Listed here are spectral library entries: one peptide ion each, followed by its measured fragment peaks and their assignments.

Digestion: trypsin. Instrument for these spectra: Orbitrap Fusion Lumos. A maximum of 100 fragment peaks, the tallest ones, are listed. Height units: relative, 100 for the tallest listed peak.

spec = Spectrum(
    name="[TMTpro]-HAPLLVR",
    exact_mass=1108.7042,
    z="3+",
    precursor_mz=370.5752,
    mzs=[110.071, 175.119, 183.149, 185.164, 207.643, 211.144, 221.640, 226.827, 257.160, 274.187, 285.009, 299.061, 299.207, 301.058, 305.214, 305.685, 324.228, 355.069, 362.227, 387.271, 395.302, 413.277, 414.278, 423.296, 441.272, 442.273, 469.320, 483.328, 485.314, 500.355, 510.340, 513.310, 579.398, 580.380, 597.407, 668.445],
    intensities=[15, 22, 22, 4, 99, 20, 76, 6, 16, 9, 28, 17, 28, 4, 21, 4, 13, 19, 3, 57, 2, 1, 38, 3, 1, 92, 1, 3, 7, 68, 1, 29, 1, 8, 100, 15],
    assignment=["H immonium", "y1", "internal PL-CO", "", "", "internal PL", "b1 2+", "", "b2 2+", "y2", "", "", "y5 2+", "", "cleaved tag", "b3 2+", "internal PLL", "", "b4 2+", "y3", "", "", "a1", "internal PLLV", "", "b1", "", "y4-NH3", "a2", "y4", "", "b2", "", "y5-NH3", "y5", "y6"]
)
Confidence: high, 99%

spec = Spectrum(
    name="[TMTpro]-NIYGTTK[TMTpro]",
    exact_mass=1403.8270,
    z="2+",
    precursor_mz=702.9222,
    mzs=[214.236, 226.822, 230.170, 243.405, 305.215, 307.229, 325.072, 362.236, 376.251, 391.261, 419.259, 447.289, 451.320, 462.301, 490.295, 504.347, 518.373, 532.341, 552.369, 560.374, 561.368, 588.381, 589.363, 631.409, 653.419, 667.411, 674.451, 680.911, 693.916, 694.408, 695.406, 710.437, 745.467, 752.427, 762.482, 853.475, 873.499, 986.586, 1175.676, 1229.694, 1230.685, 1231.701, 1243.702, 1245.703, 1247.713, 1249.719],
    intensities=[3, 39, 15, 3, 10, 3, 2, 7, 12, 2, 19, 16, 10, 6, 53, 5, 3, 9, 5, 19, 32, 4, 100, 31, 6, 3, 21, 3, 4, 6, 13, 22, 4, 7, 2, 7, 19, 5, 6, 3, 3, 4, 9, 6, 22, 34],
    assignment=["", "", "", "", "cleaved tag", "", "", "", "", "a1", "b1", "", "y1", "", "", "a2", "", "b2", "y2", "", "", "", "", "", "y3", "a3", "", "", "precursor-H2O 2+", "precursor-NH3 2+", "b3", "y4", "", "b4", "", "b5", "y5", "y6", "", "", "", "", "", "", "", ""]
)
Confidence: high, 99%

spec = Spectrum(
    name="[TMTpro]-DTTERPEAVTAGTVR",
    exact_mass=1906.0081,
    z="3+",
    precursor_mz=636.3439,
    mzs=[175.119, 226.812, 226.827, 227.103, 230.170, 243.397, 257.161, 266.123, 269.124, 293.662, 370.171, 420.242, 432.258, 440.246, 451.320, 453.742, 454.244, 463.245, 477.045, 493.244, 500.773, 503.291, 521.287, 558.780, 567.292, 570.312, 578.825, 588.812, 594.296, 604.336, 621.668, 622.337, 630.339, 652.344, 702.869, 703.416, 722.383, 744.394, 766.898, 774.446, 808.414, 867.940, 873.444, 875.449, 876.452, 890.452, 903.490, 956.514, 1000.542, 1139.610, 1404.646, 1478.729, 1549.775],
    intensities=[19, 5, 17, 2, 6, 2, 3, 2, 2, 2, 2, 12, 3, 6, 3, 2, 18, 2, 2, 2, 3, 3, 3, 2, 4, 2, 16, 2, 2, 12, 23, 6, 10, 6, 7, 7, 10, 57, 12, 18, 15, 18, 29, 50, 100, 18, 5, 3, 43, 4, 2, 2, 2],
    assignment=["y1", "", "", "internal PE", "", "", "y2-NH3", "", "", "", "", "b1", "y4", "", "", "", "b5 2+", "", "", "", "y10 2+", "y5", "b2", "b7-NH3 2+", "b7 2+", "y11-NH3 2+", "y11 2+", "", "b8-NH3 2+", "y6", "", "b3", "precursor-H2O 3+", "b9 2+", "b10 2+", "y7", "", "y14 2+", "b12 2+", "y8", "b13-H2O 2+", "", "", "", "", "b5-NH3", "y9", "", "y10", "y11-NH3", "", "", ""]
)
Confidence: high, 99%

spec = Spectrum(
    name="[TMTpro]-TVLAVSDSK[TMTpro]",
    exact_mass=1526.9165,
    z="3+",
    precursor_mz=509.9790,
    mzs=[157.061, 175.071, 203.066, 226.809, 226.824, 230.170, 240.134, 248.194, 260.675, 269.680, 281.179, 290.097, 305.214, 309.710, 318.188, 321.211, 323.226, 345.230, 361.706, 388.253, 388.288, 402.771, 403.772, 405.780, 406.262, 406.292, 451.320, 477.335, 487.321, 500.822, 504.329, 505.330, 537.350, 538.352, 590.419, 617.415, 618.414, 635.370, 653.379, 661.461, 678.417, 688.450, 689.452, 722.400, 739.406, 740.410, 745.378, 788.520, 838.490, 839.492, 844.511, 1155.833, 1205.583, 1216.639],
    intensities=[4, 5, 5, 2, 19, 9, 1, 2, 2, 2, 2, 2, 9, 8, 4, 7, 21, 3, 2, 2, 5, 2, 11, 7, 17, 6, 39, 5, 4, 34, 4, 67, 3, 49, 5, 4, 96, 5, 27, 6, 5, 5, 100, 8, 2, 40, 2, 7, 1, 5, 2, 1, 1, 3],
    assignment=["", "internal SD-CO", "internal SD", "", "", "", "", "", "y2-H2O 2+", "y2 2+", "", "internal SDS", "cleaved tag", "", "y3-H2O 2+", "", "", "", "y4-H2O 2+", "", "", "", "", "", "b1", "", "y1", "a2", "b2-H2O", "", "", "b2", "", "y2", "a3", "", "b3", "y3-H2O", "y3", "a4", "", "", "b4", "y4-H2O", "", "y4", "", "b5", "", "", "", "", "", ""]
)
Confidence: high, 99%

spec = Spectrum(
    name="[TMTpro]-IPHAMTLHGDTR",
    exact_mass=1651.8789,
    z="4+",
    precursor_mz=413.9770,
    mzs=[110.071, 175.118, 207.124, 209.103, 226.824, 230.171, 235.118, 259.139, 276.166, 286.121, 293.140, 304.132, 305.213, 310.113, 312.711, 326.708, 362.227, 380.185, 390.303, 418.298, 427.747, 448.214, 451.321, 469.265, 478.270, 501.244, 515.351, 520.234, 552.365, 554.276, 569.773, 585.272, 597.401, 652.409, 655.283, 665.429, 666.423, 669.437, 671.444, 698.357, 726.320, 745.398, 799.405, 863.375, 930.441, 957.461, 1001.483, 1084.795],
    intensities=[58, 9, 4, 7, 18, 6, 16, 6, 95, 4, 25, 6, 24, 8, 18, 59, 46, 6, 25, 100, 11, 37, 10, 36, 9, 5, 12, 3, 3, 3, 9, 31, 4, 3, 3, 16, 6, 20, 21, 10, 4, 2, 13, 2, 13, 2, 12, 2],
    assignment=["H immonium", "y1", "internal PH-CO", "internal HA", "", "", "internal PH", "y2-NH3", "y2", "internal AMT-H2O", "y5 2+", "internal AMT", "cleaved tag", "internal HGD", "", "b3 2+", "b4 2+", "y10 3+", "a1", "b1", "b5 2+", "y4", "", "b6-H2O 2+", "b6 2+", "y9 2+", "b2", "", "", "", "y10 2+", "y5", "", "b3", "", "", "", "", "", "y6", "", "", "y7", "", "y8", "", "y9", ""]
)
Confidence: high, 99%

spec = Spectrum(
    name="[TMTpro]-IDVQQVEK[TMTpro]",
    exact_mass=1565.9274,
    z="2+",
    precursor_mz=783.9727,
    mzs=[226.821, 230.170, 233.186, 243.381, 244.093, 305.214, 359.118, 374.222, 377.146, 390.303, 418.297, 437.240, 451.319, 475.320, 506.184, 533.324, 544.339, 562.351, 577.224, 580.362, 632.394, 679.430, 690.411, 745.390, 747.434, 751.885, 760.450, 774.961, 790.462, 806.470, 807.487, 817.332, 834.461, 860.517, 888.508, 891.481, 906.520, 917.529, 918.521, 935.544, 962.554, 987.575, 990.552, 1034.617, 1061.589, 1116.622, 1134.637, 1149.640, 1156.111, 1160.661, 1262.720, 1337.767, 1341.613, 1347.630, 1391.760, 1393.782, 1404.786, 1405.798, 1408.779, 1409.786, 1410.803, 1411.807, 1615.263],
    intensities=[53, 25, 3, 3, 4, 19, 10, 3, 4, 15, 26, 9, 34, 6, 5, 52, 4, 9, 11, 33, 22, 20, 11, 6, 7, 24, 33, 11, 5, 4, 19, 3, 6, 6, 32, 31, 4, 5, 9, 11, 7, 24, 13, 15, 6, 13, 4, 21, 5, 4, 7, 14, 5, 7, 4, 12, 6, 34, 9, 30, 50, 100, 4],
    assignment=["", "", "", "", "", "cleaved tag", "", "", "", "a1", "b1", "", "y1", "", "", "b2", "", "y2-H2O", "", "y2", "b3", "y3", "", "", "", "", "b4", "precursor-H2O 2+", "y4-NH3", "", "y4", "", "", "a5", "b5", "", "", "y5-H2O", "y5-NH3", "y5", "", "b6", "", "y6", "", "b7", "", "y7", "", "", "", "", "", "", "", "", "", "", "", "", "", "", ""]
)
Confidence: high, 99%